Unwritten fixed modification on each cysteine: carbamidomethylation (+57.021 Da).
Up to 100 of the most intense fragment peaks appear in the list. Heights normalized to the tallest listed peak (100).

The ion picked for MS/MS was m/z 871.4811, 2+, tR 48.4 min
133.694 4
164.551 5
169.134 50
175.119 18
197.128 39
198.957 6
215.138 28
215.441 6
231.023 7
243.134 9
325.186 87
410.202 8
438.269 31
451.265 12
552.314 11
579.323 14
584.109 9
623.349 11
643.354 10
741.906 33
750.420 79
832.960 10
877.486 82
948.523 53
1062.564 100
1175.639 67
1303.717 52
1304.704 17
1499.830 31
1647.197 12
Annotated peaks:
y9	1062.564
internal-PVQ	325.186
y7	877.486
y13++	750.420
y10	1175.639
y8	948.523
y11	1303.717
internal-PV-CO	169.134
internal-PV	197.128
y13-NH3++	741.906
internal-IPVQ	438.269
y13	1499.830
a2	215.138
y1	175.119
y4	579.323
y3	451.265
internal-PVQLN	552.314
internal-PVQLNA	623.349
b2	243.134
Peptide call: Q[Deamidated]IPVQLNAGQLQYIR, probability 0.80; alternatively QIPVQLNAGQLQYIR isolated at M+1, probability 0.20
Deamidation and a 13C precursor both add about 1 Da.
Organism: Homo sapiens

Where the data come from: The sample is from Homo sapiens. Fragmentation method: HCD.